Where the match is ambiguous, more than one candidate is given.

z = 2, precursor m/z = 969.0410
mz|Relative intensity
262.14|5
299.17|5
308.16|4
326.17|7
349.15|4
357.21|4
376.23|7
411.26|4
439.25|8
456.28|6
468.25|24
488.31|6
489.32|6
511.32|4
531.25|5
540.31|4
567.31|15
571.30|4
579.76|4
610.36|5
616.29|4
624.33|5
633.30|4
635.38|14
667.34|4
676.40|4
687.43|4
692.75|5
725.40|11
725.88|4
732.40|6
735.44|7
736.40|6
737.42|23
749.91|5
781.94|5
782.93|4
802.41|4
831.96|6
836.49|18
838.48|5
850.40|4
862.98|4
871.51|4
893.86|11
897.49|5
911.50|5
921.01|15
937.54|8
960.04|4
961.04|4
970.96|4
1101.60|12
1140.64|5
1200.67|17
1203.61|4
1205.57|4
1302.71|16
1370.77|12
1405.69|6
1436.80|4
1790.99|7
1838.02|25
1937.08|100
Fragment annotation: 262.14 -> y(2) +DK, 488.31 -> y(4) +LL, 635.38 -> y(5) +F, 871.51 -> y(7) +HV, 1101.60 -> y(9) +TE, 1200.67 -> y(10) +V, 1370.77 -> y(12) +GL, 749.91 -> y(13)++ +Q, 1838.02 -> y(16) +PEL, 326.17 -> b(3) +VPE, 439.25 -> b(4) +L, 567.31 -> b(5) +Q, 624.33 -> b(6) +G, 737.42 -> b(7) +L, 836.49 -> b(8) +V, 937.54 -> b(9) +T, 1302.71 -> b(12) +EHV, 725.40 -> b(13)++ +F, 781.94 -> b(14)++ +L, 838.48 -> b(15)++ +L, 1790.99 -> b(16) +D, 357.21 -> y(3)-H2O, 308.16 -> b(3)-H2O, 960.04 -> prec-H2O++, 1937.08 -> prec, 299.17 -> LQG internal, 468.25 -> PELQ internal
Likeliest peptide: VPELQGLVTEHVFLLDK
Est. probability: 99%
PTMs: none | Precursor mass error: +0.2 ppm | Matched intensity: 66% | Cleavages seen: 14 of 16 | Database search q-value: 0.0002 | Protein: E3 ubiquitin-protein ligase RNF213 (RNF213, Q63HN8) | Location: 3941-3957

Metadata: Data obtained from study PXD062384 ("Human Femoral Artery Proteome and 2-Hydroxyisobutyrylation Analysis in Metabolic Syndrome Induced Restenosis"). The specimen is from Homo sapiens. Proteins were cut into peptides with trypsin. Measured on timsTOF Pro. Fragment m/z values are singly charged equivalents where a charge could be assigned, and as recorded otherwise.